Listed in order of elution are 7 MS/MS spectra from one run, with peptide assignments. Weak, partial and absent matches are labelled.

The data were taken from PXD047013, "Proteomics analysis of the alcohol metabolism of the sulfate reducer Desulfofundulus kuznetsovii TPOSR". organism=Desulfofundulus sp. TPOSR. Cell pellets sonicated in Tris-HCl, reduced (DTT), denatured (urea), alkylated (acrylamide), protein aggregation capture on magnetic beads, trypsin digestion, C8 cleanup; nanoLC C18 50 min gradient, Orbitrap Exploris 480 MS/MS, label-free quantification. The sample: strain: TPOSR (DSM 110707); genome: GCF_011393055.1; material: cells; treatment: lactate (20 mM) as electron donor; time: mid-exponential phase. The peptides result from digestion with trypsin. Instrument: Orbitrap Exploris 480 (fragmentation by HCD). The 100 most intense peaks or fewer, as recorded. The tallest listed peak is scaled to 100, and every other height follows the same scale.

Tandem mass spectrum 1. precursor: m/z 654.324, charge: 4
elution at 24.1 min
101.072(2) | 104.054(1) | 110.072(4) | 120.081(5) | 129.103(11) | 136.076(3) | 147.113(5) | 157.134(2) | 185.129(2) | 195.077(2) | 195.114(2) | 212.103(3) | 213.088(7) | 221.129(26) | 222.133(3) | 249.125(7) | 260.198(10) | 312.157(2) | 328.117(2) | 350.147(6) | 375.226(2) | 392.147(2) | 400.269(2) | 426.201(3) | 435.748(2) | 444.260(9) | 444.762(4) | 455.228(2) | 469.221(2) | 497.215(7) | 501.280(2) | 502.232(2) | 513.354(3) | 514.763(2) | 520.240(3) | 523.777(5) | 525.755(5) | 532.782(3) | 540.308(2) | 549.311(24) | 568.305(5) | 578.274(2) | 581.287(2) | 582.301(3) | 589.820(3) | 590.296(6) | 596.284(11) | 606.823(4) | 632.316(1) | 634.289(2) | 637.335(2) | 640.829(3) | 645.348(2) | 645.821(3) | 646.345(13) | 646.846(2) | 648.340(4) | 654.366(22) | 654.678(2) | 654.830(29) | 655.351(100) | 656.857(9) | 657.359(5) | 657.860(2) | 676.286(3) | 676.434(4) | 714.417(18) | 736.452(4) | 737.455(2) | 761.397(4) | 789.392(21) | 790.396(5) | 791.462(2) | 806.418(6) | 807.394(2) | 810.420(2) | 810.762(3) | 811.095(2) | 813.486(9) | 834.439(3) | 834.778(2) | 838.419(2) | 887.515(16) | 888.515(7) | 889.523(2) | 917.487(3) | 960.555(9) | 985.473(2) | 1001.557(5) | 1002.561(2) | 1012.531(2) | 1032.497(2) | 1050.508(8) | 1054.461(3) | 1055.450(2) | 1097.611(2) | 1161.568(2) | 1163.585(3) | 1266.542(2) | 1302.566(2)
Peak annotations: y1 +K = 147.113, y3 +RP = 400.269, y4 +I = 513.354, y7 +PNY = 887.515, y7^2 = 444.260, y8 +N = 1001.557, y8^2 = 501.280, y11^2 +PDV = 656.857, y20^3 = 789.392, y21^3 +F = 838.419, b2 +TF = 249.125, b11 = 1302.566, y1-H2O = 129.103, y7-NH3^2 = 435.748, y11-NH3^2 = 648.340, y14-H2O^2 = 806.418, a2 = 221.129, PDV internal = 312.157, DPD internal = 328.117, PDVN internal = 426.201, immonium Q = 101.072, immonium M = 104.054, immonium F = 120.081, immonium Y = 136.076, a2 13C = 222.133, y7^2 13C = 444.762, y11^2 13C = 657.359, y11^2 13C2 = 657.860, y7 13C = 888.515, y7 13C2 = 889.523, y8 13C = 1002.561
Call: TFEQYKGMTTDPDVNPNYIRPK
ID confidence: very likely
Formula: C116H176N30O37S
Neutral mass: 2613.267 Da

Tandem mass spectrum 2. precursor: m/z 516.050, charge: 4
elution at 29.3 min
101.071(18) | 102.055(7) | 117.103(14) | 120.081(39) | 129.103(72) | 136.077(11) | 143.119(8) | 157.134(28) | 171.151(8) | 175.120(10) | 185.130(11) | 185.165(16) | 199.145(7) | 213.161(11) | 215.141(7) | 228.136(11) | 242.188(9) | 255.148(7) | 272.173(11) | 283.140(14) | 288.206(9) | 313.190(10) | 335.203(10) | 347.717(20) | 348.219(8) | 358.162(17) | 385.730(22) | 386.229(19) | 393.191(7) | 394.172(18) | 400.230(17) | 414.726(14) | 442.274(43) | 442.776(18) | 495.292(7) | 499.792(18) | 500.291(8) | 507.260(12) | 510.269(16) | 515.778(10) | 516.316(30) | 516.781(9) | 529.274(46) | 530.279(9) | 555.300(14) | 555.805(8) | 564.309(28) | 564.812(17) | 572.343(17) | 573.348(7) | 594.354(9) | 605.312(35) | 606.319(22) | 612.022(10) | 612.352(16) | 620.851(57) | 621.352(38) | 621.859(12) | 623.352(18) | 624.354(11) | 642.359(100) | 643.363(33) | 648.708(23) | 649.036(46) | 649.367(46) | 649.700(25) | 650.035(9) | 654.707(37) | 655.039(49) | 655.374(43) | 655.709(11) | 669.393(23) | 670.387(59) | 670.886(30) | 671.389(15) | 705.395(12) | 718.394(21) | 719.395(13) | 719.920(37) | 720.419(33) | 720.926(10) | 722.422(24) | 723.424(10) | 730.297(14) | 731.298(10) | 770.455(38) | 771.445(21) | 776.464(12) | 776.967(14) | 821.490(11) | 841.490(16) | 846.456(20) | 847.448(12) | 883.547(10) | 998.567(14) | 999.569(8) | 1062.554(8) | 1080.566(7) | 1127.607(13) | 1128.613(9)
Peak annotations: y1 +R = 175.120, y2 +P = 272.173, y3 +Q = 400.230, y4 +E = 529.274, y5 +L = 642.359, y6 +K = 770.455, y6^2 = 385.730, y7 +L = 883.547, y7^2 = 442.274, y8 +D = 998.567, y8^2 = 499.792, y9 +E = 1127.607, y9^2 = 564.309, y10^2 +L = 620.851, y11^2 +V = 670.387, y12^2 +V = 719.920, y13^2 +I = 776.464, y16^3 +D[Dehydrated]GK = 612.022, y17^3 +Q = 654.707, b2 +VQ = 228.136, b5 +D[Dehydrated]GK = 510.269, b6 +I = 623.352, b7 +V = 722.422, b8 +V = 821.490, y2-NH3 = 255.148, y9-H2O^2 = 555.300, b7-NH3 = 705.395, VV-CO internal = 171.151, IV-CO internal = 185.165, VV internal = 199.145, IV internal = 213.161, KI internal = 242.188, D[Dehydrated]GK internal = 283.140, LED internal = 358.162, immonium Q = 101.071, immonium E = 102.055, y6^2 13C = 386.229, y7^2 13C = 442.776, y8^2 13C = 500.291, y4 13C = 530.279, y9-H2O^2 13C = 555.805, y9^2 13C = 564.812, y16^3 13C = 612.352, y10^2 13C = 621.352, y10^2 13C2 = 621.859, b6 13C = 624.354, y5 13C = 643.363, y17^3 13C = 655.039, y17^3 13C2 = 655.374, y17^3 13C3 = 655.709, y11^2 13C = 670.886, y11^2 13C2 = 671.389, y12^2 13C = 720.419, y12^2 13C2 = 720.926, b7 13C = 723.424, y13^2 13C = 776.967, y8 13C = 999.569, y9 13C = 1128.613
Call: VQD[Dehydrated]GKIVVLEDLKLEQPR
ID confidence: very likely
Formula: C92H157N25O28
Neutral mass: 2060.171 Da

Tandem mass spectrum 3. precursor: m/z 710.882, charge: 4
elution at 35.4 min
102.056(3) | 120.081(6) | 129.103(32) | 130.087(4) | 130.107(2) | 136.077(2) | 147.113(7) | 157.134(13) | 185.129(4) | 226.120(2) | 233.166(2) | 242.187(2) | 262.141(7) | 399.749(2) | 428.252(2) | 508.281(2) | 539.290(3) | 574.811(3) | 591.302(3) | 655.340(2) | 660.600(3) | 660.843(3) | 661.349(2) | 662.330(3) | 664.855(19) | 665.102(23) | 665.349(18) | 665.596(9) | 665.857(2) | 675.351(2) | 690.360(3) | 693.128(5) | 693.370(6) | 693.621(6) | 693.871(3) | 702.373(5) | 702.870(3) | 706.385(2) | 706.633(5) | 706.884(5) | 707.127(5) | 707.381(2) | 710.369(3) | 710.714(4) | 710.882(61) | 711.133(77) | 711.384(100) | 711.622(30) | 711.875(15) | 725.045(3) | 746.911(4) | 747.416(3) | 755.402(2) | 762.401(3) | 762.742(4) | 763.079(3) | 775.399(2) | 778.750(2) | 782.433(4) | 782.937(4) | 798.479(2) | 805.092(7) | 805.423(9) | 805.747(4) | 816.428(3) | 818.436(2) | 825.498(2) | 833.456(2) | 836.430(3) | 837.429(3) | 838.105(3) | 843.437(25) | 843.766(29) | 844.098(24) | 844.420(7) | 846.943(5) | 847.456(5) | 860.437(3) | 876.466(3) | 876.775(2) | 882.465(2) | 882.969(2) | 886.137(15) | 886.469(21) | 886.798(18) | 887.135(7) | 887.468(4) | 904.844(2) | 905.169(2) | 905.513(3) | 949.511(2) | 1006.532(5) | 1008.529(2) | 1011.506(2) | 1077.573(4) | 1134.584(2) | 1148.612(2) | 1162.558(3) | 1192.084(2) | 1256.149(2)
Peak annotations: y1 +K = 147.113, y2 +D = 262.141, y4 +FV = 508.281, y7 +GK[Formyl]D = 836.430, y8 +L = 949.511, y9 +G = 1006.532, y10 +A = 1077.573, y10^2 = 539.290, y11 +A = 1148.612, y11^2 = 574.811, y21^3 = 762.401, y22^3 +Q = 805.092, y23^3 +D = 843.437, y24^3 +K = 886.137, b2 +AL = 185.129, b4 +KD = 428.252, b7 +QLR = 825.498, b13^2 = 746.911, b14^2 +A = 782.433, b15^2 +E = 846.943, b16^2 +A = 882.465, b24^3 = 860.437, y1-H2O = 129.103, y1-NH3 = 130.087, y21-NH3^2 = 1134.584, y23-NH3^2 = 1256.149, b12-H2O^2 = 702.373, a2 = 157.134, p-H2O^4 = 706.385, p-NH3^4 = 706.633, p^4 = 710.882, immonium E = 102.056, immonium F = 120.081, y1-H2O 13C = 130.107, b12-H2O^2 13C = 702.870, p-NH3^4 13C = 706.884, p^4 13C = 711.133, p^4 13C2 = 711.384, b13^2 13C = 747.416, y21^3 13C = 762.742, y21^3 13C2 = 763.079, b14^2 13C = 782.937, y22^3 13C = 805.423, y7 13C = 837.429, y23^3 13C = 843.766, y23^3 13C2 = 844.098, b16^2 13C = 882.969, y24^3 13C = 886.469, y24^3 13C2 = 886.798, y24^3 13C3 = 887.135
Call: ALKDQLRPQLEEAAEAAGLGK[Formyl]DFVDK
ID confidence: long shot
Neutral mass: 2839.499 Da

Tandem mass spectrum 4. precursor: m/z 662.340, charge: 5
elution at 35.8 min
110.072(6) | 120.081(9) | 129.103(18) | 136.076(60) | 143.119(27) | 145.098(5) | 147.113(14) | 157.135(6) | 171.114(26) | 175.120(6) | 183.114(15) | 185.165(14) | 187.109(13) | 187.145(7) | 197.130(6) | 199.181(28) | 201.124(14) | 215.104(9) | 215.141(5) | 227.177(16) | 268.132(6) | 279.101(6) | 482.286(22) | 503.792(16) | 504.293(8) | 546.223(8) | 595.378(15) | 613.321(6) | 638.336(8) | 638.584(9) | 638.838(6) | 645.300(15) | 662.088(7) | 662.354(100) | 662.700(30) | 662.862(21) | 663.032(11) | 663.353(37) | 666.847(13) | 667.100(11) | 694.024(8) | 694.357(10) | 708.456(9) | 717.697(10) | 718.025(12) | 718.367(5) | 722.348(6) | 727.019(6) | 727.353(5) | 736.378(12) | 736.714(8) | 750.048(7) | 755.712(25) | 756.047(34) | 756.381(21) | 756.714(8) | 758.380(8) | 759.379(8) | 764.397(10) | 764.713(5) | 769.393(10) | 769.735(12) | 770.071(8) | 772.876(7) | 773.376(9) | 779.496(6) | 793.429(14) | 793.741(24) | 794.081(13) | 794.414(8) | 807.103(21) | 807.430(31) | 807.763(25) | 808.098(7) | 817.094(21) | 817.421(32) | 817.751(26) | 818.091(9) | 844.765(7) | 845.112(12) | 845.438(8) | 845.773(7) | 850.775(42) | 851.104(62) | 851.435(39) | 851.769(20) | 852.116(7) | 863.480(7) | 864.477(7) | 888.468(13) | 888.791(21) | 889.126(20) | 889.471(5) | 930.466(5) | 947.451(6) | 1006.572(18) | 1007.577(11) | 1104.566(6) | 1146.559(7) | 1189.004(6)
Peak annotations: y1 +K = 147.113, y3^2 +LI = 187.145, y9 = 1006.572, y9^2 = 503.792, y11^2 +YY = 666.847, y17^3 = 694.024, y18^3 +A = 717.697, y19^3 +N = 755.712, y21^3 +AI = 817.094, y22^3 +T = 850.775, y23^3 +I = 888.468, b3 +D[Dehydrated]LG = 268.132, b5 +YD = 546.223, b6 +V = 645.300, b7 +I = 758.380, b9 +TA = 930.466, y1-H2O = 129.103, a2 = 183.114, immonium H = 110.072, immonium Y = 136.076, y9^2 13C = 504.293, y17^3 13C = 694.357, y18^3 13C = 718.025, y19^3 13C = 756.047, y19^3 13C2 = 756.381, y19^3 13C3 = 756.714, b7 13C = 759.379, y21^3 13C = 817.421, y21^3 13C2 = 817.751, y21^3 13C3 = 818.091, y22^3 13C = 851.104, y22^3 13C2 = 851.435, y22^3 13C3 = 851.769, y9 13C = 1007.577
Call: D[Dehydrated]LGYDVITAINATHDRTHYYPGHDNLLIK
ID confidence: likely
Could also be: DLGYD[Dehydrated]VITAINATHDRTHYYPGHDNLLIK (long shot)
Neutral mass: 3306.664 Da

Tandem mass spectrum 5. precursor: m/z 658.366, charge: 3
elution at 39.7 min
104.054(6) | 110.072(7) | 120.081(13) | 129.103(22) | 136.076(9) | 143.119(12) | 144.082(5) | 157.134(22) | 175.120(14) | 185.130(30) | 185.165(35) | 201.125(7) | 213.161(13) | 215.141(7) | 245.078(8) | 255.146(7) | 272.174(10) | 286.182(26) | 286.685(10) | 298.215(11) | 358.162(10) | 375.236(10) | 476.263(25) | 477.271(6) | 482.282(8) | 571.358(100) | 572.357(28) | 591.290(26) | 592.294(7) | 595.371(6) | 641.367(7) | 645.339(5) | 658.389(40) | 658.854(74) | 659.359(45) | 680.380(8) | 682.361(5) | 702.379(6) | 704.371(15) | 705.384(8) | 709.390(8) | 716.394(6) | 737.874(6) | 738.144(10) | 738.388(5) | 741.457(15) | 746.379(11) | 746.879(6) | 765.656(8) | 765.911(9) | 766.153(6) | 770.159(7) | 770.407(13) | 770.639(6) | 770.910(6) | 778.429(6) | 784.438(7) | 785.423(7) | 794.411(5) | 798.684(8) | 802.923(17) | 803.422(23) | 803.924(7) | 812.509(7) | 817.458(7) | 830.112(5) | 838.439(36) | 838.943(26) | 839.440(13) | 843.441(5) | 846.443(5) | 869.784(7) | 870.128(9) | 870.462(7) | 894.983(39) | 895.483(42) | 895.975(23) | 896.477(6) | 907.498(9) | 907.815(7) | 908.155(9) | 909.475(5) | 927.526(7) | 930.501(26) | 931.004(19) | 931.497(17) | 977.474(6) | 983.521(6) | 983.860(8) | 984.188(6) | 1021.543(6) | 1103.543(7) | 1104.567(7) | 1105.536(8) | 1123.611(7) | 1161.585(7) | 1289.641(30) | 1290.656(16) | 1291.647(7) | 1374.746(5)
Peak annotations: y1 +R = 175.120, y3 +TV = 375.236, y5 +PV = 571.358, y5^2 = 286.182, y7 +GI = 741.457, y8 +A = 812.509, y9 +D = 927.526, y14^2 = 746.379, y15^2 +L = 802.923, y16^2 +A = 838.439, y17^2 +L = 894.983, y18^2 +A = 930.501, b2 +IA = 185.130, b3 +L = 298.215, b11 = 1161.585, b13 +AG = 1289.641, y14-NH3^2 = 737.874, y15-NH3^2 = 794.411, a2 = 157.134, VT internal = 201.125, ED internal = 245.078, LED internal = 358.162, y5^2 13C = 286.685, y5 13C = 572.357, y14^2 13C = 746.879, y15^2 13C = 803.422, y15^2 13C2 = 803.924, y16^2 13C = 838.943, y16^2 13C2 = 839.440, y17^2 13C = 895.483, y18^2 13C = 931.004
Call: IALALQDGLEDAGIPVTVR + a sodium ion in place of a proton (+21.982 Da) (site open)
ID confidence: very likely
Neutral mass: 1972.076 Da

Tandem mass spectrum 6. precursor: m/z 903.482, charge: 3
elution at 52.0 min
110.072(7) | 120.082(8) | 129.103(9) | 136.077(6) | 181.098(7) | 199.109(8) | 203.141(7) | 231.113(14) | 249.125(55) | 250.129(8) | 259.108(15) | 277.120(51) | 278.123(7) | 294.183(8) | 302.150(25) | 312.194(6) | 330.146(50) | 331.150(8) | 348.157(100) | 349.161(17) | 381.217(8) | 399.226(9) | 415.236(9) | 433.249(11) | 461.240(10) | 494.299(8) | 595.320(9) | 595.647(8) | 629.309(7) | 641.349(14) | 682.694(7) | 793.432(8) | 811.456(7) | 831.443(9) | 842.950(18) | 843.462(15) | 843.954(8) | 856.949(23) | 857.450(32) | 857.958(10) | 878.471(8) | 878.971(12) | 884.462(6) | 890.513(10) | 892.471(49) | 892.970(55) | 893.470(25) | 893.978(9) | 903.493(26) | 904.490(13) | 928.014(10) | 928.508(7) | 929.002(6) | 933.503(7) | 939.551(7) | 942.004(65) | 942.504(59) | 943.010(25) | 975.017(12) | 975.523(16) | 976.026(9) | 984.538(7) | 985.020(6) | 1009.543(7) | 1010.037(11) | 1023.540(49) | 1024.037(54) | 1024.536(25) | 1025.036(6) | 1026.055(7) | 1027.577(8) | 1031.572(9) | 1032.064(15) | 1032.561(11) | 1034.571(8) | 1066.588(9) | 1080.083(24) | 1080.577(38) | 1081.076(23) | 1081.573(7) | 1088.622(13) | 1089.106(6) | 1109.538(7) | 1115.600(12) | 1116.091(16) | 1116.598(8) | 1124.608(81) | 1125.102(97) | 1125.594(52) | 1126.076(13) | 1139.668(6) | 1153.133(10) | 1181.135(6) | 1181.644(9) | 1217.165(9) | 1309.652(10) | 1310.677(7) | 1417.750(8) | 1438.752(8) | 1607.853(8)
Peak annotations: y2 +LA = 203.141, y8 = 831.443, y10 +YD = 1109.538, y12 +SL = 1309.652, y15 +GLK = 1607.853, y21^2 = 1124.608, y22^2 +L = 1181.135, b2 +EF = 277.120, b3 +A = 348.157, b4 +L = 461.240, y21-H2O^2 = 1115.600, b2-H2O = 259.108, b3-H2O = 330.146, b19-H2O^2 = 1009.543, b19-NH3^2 = 1010.037, a2 = 249.125, a4 = 433.249, LPT-H2O internal = 294.183, LPT internal = 312.194, PTLS internal = 399.226, immonium H = 110.072, immonium F = 120.082, immonium Y = 136.077, a2 13C = 250.129, b2 13C = 278.123, b3-H2O 13C = 331.150, b3 13C = 349.161, y21^2 13C = 1125.102, y22^2 13C = 1181.644
Call: EFALPTLSIEGLKSLYDTGHAVYLA
ID confidence: very likely
Formula: C126H194N28O38
Neutral mass: 2707.424 Da

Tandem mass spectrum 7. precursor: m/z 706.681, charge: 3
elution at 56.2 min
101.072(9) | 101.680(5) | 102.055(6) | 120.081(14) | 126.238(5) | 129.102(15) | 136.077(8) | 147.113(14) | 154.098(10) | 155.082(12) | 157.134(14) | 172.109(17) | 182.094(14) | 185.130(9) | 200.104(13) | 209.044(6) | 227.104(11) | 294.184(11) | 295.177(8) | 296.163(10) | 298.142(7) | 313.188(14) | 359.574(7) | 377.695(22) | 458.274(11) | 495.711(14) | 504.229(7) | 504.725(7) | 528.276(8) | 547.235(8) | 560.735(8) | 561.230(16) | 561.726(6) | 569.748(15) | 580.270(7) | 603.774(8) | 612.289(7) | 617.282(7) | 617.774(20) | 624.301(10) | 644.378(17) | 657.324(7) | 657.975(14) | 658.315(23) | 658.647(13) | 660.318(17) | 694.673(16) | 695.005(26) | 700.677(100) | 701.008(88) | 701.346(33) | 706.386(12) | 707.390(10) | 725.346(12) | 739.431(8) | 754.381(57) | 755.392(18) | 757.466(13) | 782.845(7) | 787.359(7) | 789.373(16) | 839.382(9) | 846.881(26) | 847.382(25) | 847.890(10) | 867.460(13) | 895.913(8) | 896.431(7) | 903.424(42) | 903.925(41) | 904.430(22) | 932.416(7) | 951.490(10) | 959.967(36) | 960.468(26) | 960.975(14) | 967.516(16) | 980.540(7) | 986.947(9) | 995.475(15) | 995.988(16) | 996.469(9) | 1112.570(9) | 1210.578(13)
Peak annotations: y1 +K = 147.113, y2 +F = 294.184, y4 +AY = 528.276, y5 +E = 657.324, y6 +P = 754.381, y6^2 = 377.695, y7 +I = 867.460, y8 +L = 980.540, y13^2 = 789.373, y14^2 +D = 846.881, y15^2 +L = 903.424, y16^2 +L = 959.967, y17^2 +A = 995.475, b2 +QA = 200.104, b3 +L = 313.188, y1-H2O = 129.102, b2-H2O = 182.094, b3-H2O = 295.177, b3-NH3 = 296.163, a1 = 101.072, a2 = 172.109, p-H2O^3 = 700.677, AL-CO internal = 157.134, AL internal = 185.130, PE internal = 227.104, PEA internal = 298.142, immonium E = 102.055, immonium F = 120.081, immonium Y = 136.077, p-H2O^3 13C = 701.008, p-H2O^3 13C2 = 701.346, y14^2 13C = 847.382, y14^2 13C2 = 847.890, y15^2 13C = 903.925, y15^2 13C2 = 904.430, y16^2 13C = 960.468, y16^2 13C2 = 960.975
Call: QALLDEAVEMLIPEAYFK with a calcium ion in place of two protons (+37.947 Da) (unlocalised)
ID confidence: very likely
Neutral mass: 2117.021 Da